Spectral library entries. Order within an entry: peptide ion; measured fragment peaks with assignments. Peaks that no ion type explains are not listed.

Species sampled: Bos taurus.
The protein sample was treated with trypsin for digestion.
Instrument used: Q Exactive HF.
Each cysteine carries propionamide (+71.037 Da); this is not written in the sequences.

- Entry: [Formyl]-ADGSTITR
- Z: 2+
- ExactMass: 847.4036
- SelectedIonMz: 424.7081
m/z | intensità | assegnazione
60.045 | 69 | immonium S
74.060 | 147 | immonium T
86.097 | 1000 | immonium L/I
88.040 | 884 | immonium D
100.039 | 55 | b(1)
175.119 | 359 | y(1)
197.055 | 78 | b(2)-H2O
215.066 | 586 | b(2)
215.139 | 56 | internal-TI
236.646 | 73 | y(4)-H2O(2+)
272.086 | 332 | b(3)
276.166 | 404 | y(2)
308.672 | 77 | y(6)-H2O(2+)
341.107 | 67 | b(4)-H2O
389.250 | 399 | y(3)
415.704 | 105 | prec-H2O(2+)
490.296 | 516 | y(4)
577.329 | 173 | y(5)
634.350 | 220 | y(6)
Confidence in the match: 0.90